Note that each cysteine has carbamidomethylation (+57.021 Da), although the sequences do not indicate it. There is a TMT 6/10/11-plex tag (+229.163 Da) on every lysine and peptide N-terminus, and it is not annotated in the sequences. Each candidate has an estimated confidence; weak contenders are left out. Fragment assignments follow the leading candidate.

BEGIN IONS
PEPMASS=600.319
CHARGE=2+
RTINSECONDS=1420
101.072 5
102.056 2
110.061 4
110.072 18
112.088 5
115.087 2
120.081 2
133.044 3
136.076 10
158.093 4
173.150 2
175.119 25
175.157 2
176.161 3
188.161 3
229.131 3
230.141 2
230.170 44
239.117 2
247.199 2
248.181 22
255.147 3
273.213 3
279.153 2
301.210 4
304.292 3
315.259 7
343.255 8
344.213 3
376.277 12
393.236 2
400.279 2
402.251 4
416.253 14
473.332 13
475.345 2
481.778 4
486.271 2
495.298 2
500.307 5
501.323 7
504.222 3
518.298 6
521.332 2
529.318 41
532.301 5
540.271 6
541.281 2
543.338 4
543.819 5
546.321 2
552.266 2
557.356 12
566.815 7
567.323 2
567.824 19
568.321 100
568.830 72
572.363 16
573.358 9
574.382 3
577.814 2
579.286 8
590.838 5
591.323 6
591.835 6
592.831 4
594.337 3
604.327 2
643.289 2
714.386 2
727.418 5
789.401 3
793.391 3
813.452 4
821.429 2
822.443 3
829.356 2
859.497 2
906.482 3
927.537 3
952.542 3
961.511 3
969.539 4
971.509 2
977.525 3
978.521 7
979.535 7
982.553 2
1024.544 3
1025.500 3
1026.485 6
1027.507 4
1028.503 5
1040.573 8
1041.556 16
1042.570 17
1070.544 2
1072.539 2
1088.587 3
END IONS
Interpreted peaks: -
Best hit: unassigned
Observed mass: 1198.623 Da

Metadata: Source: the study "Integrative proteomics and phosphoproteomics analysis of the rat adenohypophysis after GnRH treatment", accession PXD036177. Species of origin: Rattus norvegicus. Recorded for this sample: material: adenohypophysis; multiplexed conditions: negative control and GnRH (gonadorelin) treated. The enzyme used for digestion was trypsin. Instrument = Q Exactive HF; fragmentation = HCD.